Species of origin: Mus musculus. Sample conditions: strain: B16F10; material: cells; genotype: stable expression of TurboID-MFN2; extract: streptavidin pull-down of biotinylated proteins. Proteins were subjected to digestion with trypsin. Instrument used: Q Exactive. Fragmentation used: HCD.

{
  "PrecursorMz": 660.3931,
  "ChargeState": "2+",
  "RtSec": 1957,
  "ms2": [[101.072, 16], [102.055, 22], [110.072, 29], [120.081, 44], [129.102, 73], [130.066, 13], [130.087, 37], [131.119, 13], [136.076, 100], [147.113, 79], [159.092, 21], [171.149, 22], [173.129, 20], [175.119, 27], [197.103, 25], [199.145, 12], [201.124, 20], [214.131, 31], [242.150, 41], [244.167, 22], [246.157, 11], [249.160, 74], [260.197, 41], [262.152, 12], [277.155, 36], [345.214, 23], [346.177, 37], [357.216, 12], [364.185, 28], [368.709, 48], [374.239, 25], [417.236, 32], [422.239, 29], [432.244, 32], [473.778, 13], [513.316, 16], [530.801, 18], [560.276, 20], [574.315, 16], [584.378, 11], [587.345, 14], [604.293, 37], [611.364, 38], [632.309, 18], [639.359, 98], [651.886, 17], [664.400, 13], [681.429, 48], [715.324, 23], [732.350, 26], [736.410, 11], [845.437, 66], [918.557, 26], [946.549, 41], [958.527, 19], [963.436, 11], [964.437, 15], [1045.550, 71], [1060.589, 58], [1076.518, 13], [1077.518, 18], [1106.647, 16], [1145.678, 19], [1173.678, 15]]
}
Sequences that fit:
1. GRPGASLPPLNLK [high, 99%]
PTMs: none; Calculated mass: 1318.7721 Da; Precursor mass error: -0.4 ppm; Matched intensity: 46%; Cleavage: one end was not made by the enzyme
What each peak is:
129.102,y1-H2O
130.087,y1-NH3
147.113,y1
197.103,b2-NH3
214.131,b2
260.197,y2
357.216,y3-NH3
368.709,b8^2
374.239,y3
417.236,b9^2
422.239,internal-PPLN
473.778,b10^2
530.801,b11^2
584.378,y5
587.345,b12^2
611.364,a7
639.359,b7
651.886,p-NH3^2
664.400,y6-NH3
681.429,y6
736.410,b8
918.557,a10
946.549,b10
1060.589,b11
1106.647,y11
1145.678,a12
1173.678,b12